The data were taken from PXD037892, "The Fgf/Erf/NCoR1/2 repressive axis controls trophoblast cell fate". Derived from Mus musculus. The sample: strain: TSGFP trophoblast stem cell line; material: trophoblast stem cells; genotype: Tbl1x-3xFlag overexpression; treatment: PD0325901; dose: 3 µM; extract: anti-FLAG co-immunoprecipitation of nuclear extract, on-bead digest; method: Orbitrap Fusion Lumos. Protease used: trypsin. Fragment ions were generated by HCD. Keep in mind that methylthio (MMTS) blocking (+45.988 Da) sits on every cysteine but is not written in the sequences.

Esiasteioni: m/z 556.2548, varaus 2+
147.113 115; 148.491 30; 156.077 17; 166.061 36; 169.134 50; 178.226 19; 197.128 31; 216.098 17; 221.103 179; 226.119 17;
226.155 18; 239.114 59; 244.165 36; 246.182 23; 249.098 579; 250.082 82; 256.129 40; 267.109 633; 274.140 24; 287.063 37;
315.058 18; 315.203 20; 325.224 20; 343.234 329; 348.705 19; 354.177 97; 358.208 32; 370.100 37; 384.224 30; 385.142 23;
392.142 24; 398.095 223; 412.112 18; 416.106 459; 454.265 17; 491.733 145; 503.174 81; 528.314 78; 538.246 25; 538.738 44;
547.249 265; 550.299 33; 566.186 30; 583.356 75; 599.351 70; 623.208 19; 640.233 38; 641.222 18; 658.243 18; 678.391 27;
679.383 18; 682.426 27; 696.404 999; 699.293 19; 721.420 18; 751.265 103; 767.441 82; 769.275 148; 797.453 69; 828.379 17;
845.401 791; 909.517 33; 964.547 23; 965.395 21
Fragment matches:
- 147.113: y1
- 246.182: y2
- 343.234: y3
- 528.314: y5
- 599.351: y6
- 696.404: y7
- 348.705: y7^2+
- 845.401: y8
- 491.733: y9^2+
- 267.109: b2
- 416.106: b3
- 641.222: b6
- 769.275: b7
- 385.142: b7^2+
- 965.395: b9
- 325.224: y3-18
- 454.265: y4-17
- 679.383: y7-17
- 828.379: y8-17
- 249.098: b2-18
- 398.095: b3-18
- 566.186: b5-18
- 623.208: b6-18
- 751.265: b7-18
- 239.114: a2
- 547.249: precursor-18^2+
- 169.134: int. PV-28
- 197.128: int. PV
- 226.119: int. QP
- 287.063: int. HC
- 354.177: int. PAGQ
- 550.299: int. PAGQPV
ID: EHCPAGQPVK [0.99]
Chemical formula: C46H74N14O14S2; Explained intensity: 81%; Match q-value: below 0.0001; Source protein: Pre-mRNA-processing-splicing factor 8 (Prpf8, Q99PV0); Protein's organism: Mus musculus; Residues the ladder does not order: none